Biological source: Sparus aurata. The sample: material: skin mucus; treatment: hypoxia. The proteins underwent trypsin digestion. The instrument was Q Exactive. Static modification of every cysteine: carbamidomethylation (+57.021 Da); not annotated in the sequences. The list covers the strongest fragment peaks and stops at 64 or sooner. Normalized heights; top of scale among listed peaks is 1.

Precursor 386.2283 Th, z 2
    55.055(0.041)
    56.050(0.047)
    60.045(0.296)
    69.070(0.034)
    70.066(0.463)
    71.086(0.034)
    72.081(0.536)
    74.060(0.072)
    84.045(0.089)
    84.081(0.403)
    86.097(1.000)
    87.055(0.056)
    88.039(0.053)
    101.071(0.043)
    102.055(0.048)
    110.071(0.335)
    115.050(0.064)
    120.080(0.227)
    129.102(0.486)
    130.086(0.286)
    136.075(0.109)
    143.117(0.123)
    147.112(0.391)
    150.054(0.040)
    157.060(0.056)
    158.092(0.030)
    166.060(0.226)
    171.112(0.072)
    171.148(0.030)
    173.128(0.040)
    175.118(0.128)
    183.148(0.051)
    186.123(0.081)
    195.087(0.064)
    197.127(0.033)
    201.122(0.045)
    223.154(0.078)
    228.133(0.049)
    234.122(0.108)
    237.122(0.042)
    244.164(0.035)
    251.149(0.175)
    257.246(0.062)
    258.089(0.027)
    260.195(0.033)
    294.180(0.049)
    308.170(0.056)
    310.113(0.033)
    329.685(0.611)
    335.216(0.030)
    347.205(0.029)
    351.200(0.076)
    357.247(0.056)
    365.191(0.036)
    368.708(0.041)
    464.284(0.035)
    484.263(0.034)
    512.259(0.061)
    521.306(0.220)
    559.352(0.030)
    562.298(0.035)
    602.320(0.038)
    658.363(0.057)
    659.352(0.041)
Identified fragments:
y1 +K 147.112
y2 +F 294.180
y3 +G 351.200
y4 +I 464.284
y5 +G 521.306
y6 +H 658.363
y6++ 329.685
b2 +IH 251.149
b3 +G 308.170
y1-H2O 129.102
y1-NH3 130.086
a2 223.154
internal GI-CO 143.117
internal GI 171.112
internal HG 195.087
internal GIG 228.133
internal HGIG 365.191
imm. K-NH3 84.081
imm. L/I 86.097
imm. H 110.071
imm. F 120.080
Peptide matches:
#1 IHGIGFK (prob. 0.99)
PTMs: none; Calculated mass: 770.4439 Da; Precursor error: -2.4 ppm; Intensity explained: 58%; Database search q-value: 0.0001; Taxon: Sparus aurata; Order not fixed by the main ion series: none